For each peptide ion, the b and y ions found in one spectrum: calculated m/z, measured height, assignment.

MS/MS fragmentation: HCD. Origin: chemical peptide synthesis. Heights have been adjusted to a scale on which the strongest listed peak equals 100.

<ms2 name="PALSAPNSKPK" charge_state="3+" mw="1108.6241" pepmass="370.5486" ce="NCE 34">
<masses>147.113 169.097 244.166 282.181 335.698 369.213 440.250 459.293 573.336 670.388</masses>
<heights>41 86 100 37 51 29 39 36 41 33</heights>
<annotation>"y1" "b2" "y2" "b3" "y6²⁺" "b4" "b5" "y4" "y5" "y6"</annotation>
</ms2>

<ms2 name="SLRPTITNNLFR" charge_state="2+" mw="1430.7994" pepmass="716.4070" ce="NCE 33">
<masses>175.119 201.123 322.187 357.224 435.271 442.253 499.275 538.298 555.817 616.349 663.357 668.409 764.405 769.457 877.489 883.500 978.537 997.543 1075.589 1110.627 1257.695</masses>
<heights>100 15 6 53 2 1 9 14 2 5 5 8 12 5 8 9 8 18 93 12 12</heights>
<annotation>"y1" "b2" "y2" "b3" "y3" "b8²⁺" "b9²⁺" "y9²⁺" "b10²⁺" "y10²⁺" "y5" "b6" "y6" "b7" "y7" "b8" "y8" "b9" "y9" "b10" "b11"</annotation>
</ms2>

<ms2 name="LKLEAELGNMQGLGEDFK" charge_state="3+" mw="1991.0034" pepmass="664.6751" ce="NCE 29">
<masses>147.113 242.186 294.181 355.270 409.208 447.222 484.313 484.774 512.742 538.251 550.294 555.350 595.272 614.324 642.834 684.393 708.356 765.378 792.409 797.477 854.498 893.436 939.967 968.541 1024.477 1099.582 1138.520 1195.541 1284.662</masses>
<heights>10 8 24 2 6 3 5 3 5 6 10 6 48 3 3 15 13 100 2 9 10 21 3 28 9 14 3 4 5</heights>
<annotation>"y1" "b2" "y2" "b3" "y3" "y8²⁺" "b4" "b9²⁺" "y9²⁺" "y4" "b10²⁺" "b5" "y5" "b11²⁺" "b12²⁺" "b6" "y6" "y7" "b15²⁺" "b7" "b8" "y8" "y17²⁺" "b9" "y9" "b10" "y10" "y11" "b12"</annotation>
</ms2>